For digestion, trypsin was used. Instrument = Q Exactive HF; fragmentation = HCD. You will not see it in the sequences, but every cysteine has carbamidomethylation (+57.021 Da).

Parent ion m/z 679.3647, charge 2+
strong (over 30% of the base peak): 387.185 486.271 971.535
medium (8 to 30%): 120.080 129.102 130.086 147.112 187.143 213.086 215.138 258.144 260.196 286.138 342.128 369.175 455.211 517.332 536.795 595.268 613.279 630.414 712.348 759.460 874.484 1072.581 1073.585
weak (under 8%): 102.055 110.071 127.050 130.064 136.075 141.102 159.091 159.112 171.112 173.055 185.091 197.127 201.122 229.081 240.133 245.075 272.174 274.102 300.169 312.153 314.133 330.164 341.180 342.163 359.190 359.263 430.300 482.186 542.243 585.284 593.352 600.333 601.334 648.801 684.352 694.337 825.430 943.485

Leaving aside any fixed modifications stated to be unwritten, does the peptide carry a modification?
None to report.

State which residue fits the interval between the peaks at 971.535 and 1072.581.
With a residue mass of 101.048, threonine (T) matches the gap of 101.046.

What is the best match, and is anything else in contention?
GDITPDELSAVIK (confident)

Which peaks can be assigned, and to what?
imm(E) 102.06, y1-H2O+ 129.10, y1-NH3+ 130.09, y1+ 147.11, internal AV 171.11, b2+ 173.06, internal PD-CO 185.09, internal IT-CO 187.14, internal IT-H2O 197.13, internal LS 201.12, internal PD 213.09, internal IT 215.14, internal DE 245.08, a3+ 258.14, y2+ 260.20, b3+ 286.14, internal DIT-H2O 312.15, internal TPD 314.13, internal DIT 330.16, internal PDE 342.13, a4+ 359.19, y3+ 359.26, b4-H2O+ 369.18, b4+ 387.19, y4+ 430.30, internal PDEL 455.21, y9++ 486.27, y5+ 517.33, y10++ 536.80, internal PDELS 542.24, internal PDELSA 613.28, y6+ 630.41, y7+ 759.46, y8+ 874.48, y9+ 971.54, y10+ 1072.58, y10+ isotope 1073.59

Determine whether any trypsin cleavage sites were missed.
No missed sites.

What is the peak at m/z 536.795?
m/z 536.795 is labelled y10++, which refers to the last 10 residues (TPDELSAVIK), charge 2+.

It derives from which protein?
Uncharacterized protein (At2g21385, A0A654EUS8, Arabidopsis thaliana), residues 278 to 290; number of other genes with the same peptide: 1.